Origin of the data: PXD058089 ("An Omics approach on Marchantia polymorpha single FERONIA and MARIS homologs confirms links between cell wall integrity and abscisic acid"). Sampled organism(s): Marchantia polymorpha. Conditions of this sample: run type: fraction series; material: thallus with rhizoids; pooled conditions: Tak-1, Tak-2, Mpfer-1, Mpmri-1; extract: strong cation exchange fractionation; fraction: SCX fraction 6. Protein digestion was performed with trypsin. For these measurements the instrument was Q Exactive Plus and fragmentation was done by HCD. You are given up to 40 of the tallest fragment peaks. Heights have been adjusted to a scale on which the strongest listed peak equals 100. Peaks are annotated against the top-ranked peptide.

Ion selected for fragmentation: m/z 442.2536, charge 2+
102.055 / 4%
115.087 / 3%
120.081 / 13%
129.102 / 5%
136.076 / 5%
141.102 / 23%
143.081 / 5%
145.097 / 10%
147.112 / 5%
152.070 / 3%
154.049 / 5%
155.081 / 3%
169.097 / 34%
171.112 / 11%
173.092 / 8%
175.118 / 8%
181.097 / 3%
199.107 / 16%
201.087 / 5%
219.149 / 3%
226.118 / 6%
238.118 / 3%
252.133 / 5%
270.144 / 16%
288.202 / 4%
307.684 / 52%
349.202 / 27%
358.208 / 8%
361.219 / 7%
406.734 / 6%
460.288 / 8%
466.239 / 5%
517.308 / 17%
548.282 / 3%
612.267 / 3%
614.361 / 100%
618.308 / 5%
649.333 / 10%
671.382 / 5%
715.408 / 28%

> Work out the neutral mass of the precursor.
882.493 Da, found by subtracting 1.00728 from the m/z and multiplying the difference by 2.

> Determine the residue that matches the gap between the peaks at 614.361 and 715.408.
Here the gap is 101.047, a match for threonine (T) with its residue mass of 101.048.

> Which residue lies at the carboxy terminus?
Arginine, i.e. R.

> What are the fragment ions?
175.118 y1, 361.219 y3, 460.288 y4, 517.308 y5, 614.361 y6, 307.684 y6^2, 715.408 y7, 358.208 y7^2, 406.734 y8^2, 169.097 b2, 270.144 b3, 349.202 y7-H2O^2, 252.133 b3-H2O, 141.102 a2, 155.081 PG internal, 171.112 PT-CO internal, 181.097 PT-H2O internal, 199.107 PT internal

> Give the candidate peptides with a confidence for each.
1. APTPGVVSR: very strong, 99%

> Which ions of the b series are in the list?
b2 and b3.

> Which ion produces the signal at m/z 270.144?
m/z 270.144 is labelled b3, which refers to the first 3 residues (APT), charge 1+.

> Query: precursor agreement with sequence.
Theory gives m/z 442.2534; the error is then +0.4 ppm.

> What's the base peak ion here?
m/z 614.361 represents y6, namely the last 6 residues (PGVVSR), charge 1+.